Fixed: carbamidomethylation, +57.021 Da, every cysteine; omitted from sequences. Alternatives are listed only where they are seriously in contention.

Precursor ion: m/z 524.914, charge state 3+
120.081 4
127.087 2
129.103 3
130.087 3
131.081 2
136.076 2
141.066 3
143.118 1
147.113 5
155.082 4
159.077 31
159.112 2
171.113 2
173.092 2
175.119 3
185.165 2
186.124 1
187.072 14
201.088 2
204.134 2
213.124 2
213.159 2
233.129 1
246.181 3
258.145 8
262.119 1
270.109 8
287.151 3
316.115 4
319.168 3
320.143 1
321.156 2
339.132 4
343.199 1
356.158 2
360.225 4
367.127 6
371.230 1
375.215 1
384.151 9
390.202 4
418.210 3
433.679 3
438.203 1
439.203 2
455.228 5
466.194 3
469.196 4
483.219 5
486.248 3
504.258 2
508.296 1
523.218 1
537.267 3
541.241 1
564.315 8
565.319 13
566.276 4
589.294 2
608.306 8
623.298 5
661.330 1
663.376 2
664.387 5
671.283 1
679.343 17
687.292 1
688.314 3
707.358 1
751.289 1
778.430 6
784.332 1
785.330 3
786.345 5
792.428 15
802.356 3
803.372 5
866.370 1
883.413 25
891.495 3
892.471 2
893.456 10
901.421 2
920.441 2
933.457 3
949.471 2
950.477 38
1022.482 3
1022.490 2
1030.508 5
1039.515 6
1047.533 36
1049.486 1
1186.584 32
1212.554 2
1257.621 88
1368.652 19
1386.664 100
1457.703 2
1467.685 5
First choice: DAEAFRPYGPMYR 0.99
Theoretical neutral mass: 1571.7191 Da; Explained intensity: 51%; Bonds covered: 9 of 12; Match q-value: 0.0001; Source protein: Zinc finger CCCH domain-containing protein 18 (LOC113501129, A0A7E5WBB9); Protein positions: 550-562; Organism: Trichoplusia ni; Stretches of unproven order: P7-Y8, P10-Y12
Peak labels: [(120.081, "immonium F"), (127.087, "int GP-CO"), (136.076, "immonium Y"), (155.082, "int GP"), (159.077, "a2"), (173.092, "int AE-CO"), (175.119, "y1"), (187.072, "b2"), (201.088, "int AE"), (316.115, "b3"), (321.156, "y2-NH3"), (375.215, "int AFR"), (504.258, "int EAFR"), (566.276, "y4"), (623.298, "y5"), (883.413, "y7"), (1022.490, "y8-NH3"), (1039.515, "y8"), (1186.584, "y9"), (1257.621, "y10"), (1368.652, "y11-H2O"), (1386.664, "y11"), (1457.703, "y12")]

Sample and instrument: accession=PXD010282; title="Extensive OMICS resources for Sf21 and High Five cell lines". Species in the dataset: Spodoptera frugiperda and Trichoplusia ni. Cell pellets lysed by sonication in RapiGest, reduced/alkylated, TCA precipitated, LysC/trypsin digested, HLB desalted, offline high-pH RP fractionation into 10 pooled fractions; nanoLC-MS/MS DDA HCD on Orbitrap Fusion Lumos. Recorded for this sample: strain: High Five; material: cells; extract: tryptic peptides, high pH reversed-phase prefractionated; method: MaxQuant Andromeda peak list, HCD FTMS. The sample was digested using trypsin. Peaks come from MaxQuant's processed lists, in which most multiply charged fragments are given as 1+.